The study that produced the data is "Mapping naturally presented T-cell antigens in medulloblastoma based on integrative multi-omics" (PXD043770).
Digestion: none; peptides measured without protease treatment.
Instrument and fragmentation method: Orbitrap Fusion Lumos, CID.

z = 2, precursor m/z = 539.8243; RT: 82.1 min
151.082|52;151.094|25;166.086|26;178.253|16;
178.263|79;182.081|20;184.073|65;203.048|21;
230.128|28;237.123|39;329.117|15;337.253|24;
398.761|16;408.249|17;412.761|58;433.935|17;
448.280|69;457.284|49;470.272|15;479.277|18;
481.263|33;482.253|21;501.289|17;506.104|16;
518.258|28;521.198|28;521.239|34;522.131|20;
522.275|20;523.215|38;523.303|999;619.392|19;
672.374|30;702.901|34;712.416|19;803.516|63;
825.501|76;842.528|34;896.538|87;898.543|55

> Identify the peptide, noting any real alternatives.
#1 QFALRLLAF 99%

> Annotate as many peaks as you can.
166.086 -> y1+ | 237.123 -> y2+ | 412.761 -> b7-H2O++ | 448.280 -> b8-H2O++ | 457.284 -> b8++ | 619.392 -> y5+ | 712.416 -> b6-NH3+ | 803.516 -> y7+ | 825.501 -> b7-NH3+ | 842.528 -> b7+ | 896.538 -> b8-NH3+

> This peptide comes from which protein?
Zinc finger RNA-binding protein (ZFR, Q96KR1), residues 1015 to 1023.

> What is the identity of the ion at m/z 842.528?
The identity of the m/z 842.528 peak is b7+: the first 7 residues (QFALRLL), charge 1+.

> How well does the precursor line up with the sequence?
With a calculated m/z of 539.8240, the error comes to +0.5 ppm.